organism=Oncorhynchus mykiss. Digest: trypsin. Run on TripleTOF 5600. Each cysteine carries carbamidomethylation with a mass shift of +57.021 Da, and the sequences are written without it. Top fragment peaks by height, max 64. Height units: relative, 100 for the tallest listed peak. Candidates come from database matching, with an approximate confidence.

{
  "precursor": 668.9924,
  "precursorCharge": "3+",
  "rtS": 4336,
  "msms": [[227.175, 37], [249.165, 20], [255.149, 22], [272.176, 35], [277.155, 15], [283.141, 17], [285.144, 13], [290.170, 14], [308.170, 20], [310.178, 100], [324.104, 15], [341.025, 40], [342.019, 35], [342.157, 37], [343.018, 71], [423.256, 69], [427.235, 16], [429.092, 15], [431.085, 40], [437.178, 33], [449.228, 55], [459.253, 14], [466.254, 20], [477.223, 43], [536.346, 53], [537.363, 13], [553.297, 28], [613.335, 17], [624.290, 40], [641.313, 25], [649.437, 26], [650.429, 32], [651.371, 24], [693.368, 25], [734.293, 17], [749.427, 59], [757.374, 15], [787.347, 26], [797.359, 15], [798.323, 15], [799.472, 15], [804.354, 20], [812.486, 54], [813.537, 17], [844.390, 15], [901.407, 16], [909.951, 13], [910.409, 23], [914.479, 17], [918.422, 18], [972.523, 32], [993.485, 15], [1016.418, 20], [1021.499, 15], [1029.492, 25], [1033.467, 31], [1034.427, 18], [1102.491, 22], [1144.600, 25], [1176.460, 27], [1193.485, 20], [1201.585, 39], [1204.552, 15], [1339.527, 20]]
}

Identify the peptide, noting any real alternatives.
WLGHFYGGDCYLILYK
Match confidence: 99%

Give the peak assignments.
310.178 (y2), 423.256 (y3), 536.346 (y4), 649.437 (y5), 812.486 (y6), 972.523 (y7), 1201.585 (y10), 909.951 (y15^2), 641.313 (b5), 918.422 (b8), 1033.467 (b9), 1193.485 (b10), 844.390 (y14-H2O^2), 272.176 (a2), 308.170 (internal LGH), 342.157 (internal GHF)

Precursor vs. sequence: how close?
The calculated m/z equals 668.9941; accordingly, the error equals -2.5 ppm.

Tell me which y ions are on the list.
y2, y3, y4, y5, y6, y7, y10 and y15.